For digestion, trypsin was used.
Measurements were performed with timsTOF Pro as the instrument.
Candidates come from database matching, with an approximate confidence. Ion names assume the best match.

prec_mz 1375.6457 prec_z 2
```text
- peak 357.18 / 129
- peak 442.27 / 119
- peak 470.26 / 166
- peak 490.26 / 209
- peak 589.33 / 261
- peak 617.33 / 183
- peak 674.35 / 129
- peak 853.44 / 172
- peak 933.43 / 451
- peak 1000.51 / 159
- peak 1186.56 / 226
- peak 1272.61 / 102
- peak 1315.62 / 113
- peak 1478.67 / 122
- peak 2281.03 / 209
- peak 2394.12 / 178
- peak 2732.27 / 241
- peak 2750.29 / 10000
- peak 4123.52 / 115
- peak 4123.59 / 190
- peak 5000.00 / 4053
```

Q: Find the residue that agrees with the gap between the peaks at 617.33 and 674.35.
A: Observed difference: 57.02. Matching residue: glycine (G). Residue mass: 57.02.

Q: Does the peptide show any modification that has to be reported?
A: The answer is no.

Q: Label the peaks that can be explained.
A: 490.26 y4, 589.33 y5 +V, 853.44 y7 +TY, 1000.51 y8 +F, 1186.56 y10 +GE, 1315.62 y11 +E, 1478.67 y12 +Y, 2281.03 y20, 2394.12 y21 +I, 357.18 b4, 470.26 b5 +I, 617.33 b6 +F, 674.35 b7 +G, 933.43 b10 +GSD, 1272.61 b13 +PEL, 442.27 a5, 2750.29 p

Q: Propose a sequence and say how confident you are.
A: GGEIIFGGSDPELYEGEFTYVDVTR (confident)

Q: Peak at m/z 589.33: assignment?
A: Ion y5 is the peak at m/z 589.33: the last 5 residues (VDVTR), charge 1+.

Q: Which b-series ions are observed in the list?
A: b4, b5, b6, b7, b10 and b13.

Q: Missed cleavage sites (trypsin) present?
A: None present.

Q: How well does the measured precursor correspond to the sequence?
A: From the calculated m/z, 1375.6452, an error of +0.3 ppm follows.